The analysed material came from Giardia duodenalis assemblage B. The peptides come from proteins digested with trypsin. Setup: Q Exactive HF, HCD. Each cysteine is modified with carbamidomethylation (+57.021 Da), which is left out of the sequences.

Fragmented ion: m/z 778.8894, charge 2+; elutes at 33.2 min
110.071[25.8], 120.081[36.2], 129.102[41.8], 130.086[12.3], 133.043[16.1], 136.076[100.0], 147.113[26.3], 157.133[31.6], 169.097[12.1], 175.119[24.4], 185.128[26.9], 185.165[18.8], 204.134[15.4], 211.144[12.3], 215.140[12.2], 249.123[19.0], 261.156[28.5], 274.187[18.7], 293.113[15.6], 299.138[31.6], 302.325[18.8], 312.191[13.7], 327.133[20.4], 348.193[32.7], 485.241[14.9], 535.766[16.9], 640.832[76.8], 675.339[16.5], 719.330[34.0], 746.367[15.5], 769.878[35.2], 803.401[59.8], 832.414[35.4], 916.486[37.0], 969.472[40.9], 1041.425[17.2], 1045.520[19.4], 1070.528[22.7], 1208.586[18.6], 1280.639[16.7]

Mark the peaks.
175.12 (y1 +R); 274.19 (y2 +V); 719.33 (y6); 832.41 (y7 +I); 969.47 (y8 +H); 485.24 (y8^2); 1070.53 (y9 +T); 535.77 (y9^2); 640.83 (y11^2 +PL); 249.12 (a2); 769.88 (parent-H2O^2); 312.19 (int PLT); 110.07 (imm. H); 120.08 (imm. F)

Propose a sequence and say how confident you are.
EFPLTHISNDEVR [near certain]

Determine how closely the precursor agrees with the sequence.
The m/z calculates to 778.8888, so the error is +0.8 ppm.